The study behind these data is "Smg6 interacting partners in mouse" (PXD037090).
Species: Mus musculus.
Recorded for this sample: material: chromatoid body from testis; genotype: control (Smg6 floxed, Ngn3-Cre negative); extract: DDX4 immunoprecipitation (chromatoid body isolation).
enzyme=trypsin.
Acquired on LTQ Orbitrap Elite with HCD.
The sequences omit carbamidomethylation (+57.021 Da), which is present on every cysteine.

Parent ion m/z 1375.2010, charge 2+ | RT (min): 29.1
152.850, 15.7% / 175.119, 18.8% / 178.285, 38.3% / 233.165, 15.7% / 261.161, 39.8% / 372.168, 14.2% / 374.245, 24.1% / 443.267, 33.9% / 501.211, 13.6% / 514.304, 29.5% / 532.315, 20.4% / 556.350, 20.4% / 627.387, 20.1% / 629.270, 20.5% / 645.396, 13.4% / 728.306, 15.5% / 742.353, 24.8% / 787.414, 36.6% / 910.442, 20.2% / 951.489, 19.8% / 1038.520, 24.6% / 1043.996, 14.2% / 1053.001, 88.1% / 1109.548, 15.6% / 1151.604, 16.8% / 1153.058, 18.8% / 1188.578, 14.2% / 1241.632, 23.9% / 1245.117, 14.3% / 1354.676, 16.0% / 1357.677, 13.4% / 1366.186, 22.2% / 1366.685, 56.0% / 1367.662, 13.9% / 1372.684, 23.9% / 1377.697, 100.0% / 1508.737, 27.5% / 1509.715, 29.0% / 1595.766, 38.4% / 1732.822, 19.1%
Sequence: LFLASLPSSTHSMPELSGSSFGEVLR (confident)
Chemical formula: C122H193N31O39S; Matched intensity: 68%; Bond coverage: 13 of 25; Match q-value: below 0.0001; Protein: PAS domain-containing serine/threonine-protein kinase (Pask, Q8CEE6); Taxon: Mus musculus; Observed mass: 2748.387 Da; Stretches of unproven order: L1-F2, P7-T10, P14-E15, G18-L25
Marked peaks: 175.12 -> y1 | 233.17 -> a2 | 261.16 -> b2 | 374.25 -> b3 | 514.30 -> b5-H2O | 532.32 -> b5 | 627.39 -> b6-H2O | 645.40 -> b6 | 951.49 -> y9 | 1038.52 -> y10 | 1044.00 -> y20-H2O^2 | 1053.00 -> y20^2 | 1109.55 -> y21^2 | 1151.60 -> y11 | 1153.06 -> y22^2 | 1188.58 -> y23^2 | 1245.12 -> y24^2 | 1354.68 -> b13-H2O | 1366.19 -> parent-H2O^2 | 1366.69 -> parent-NH3^2 | 1372.68 -> b13 | 1377.70 -> y13 | 1508.74 -> y14 | 1595.77 -> y15 | 1732.82 -> y16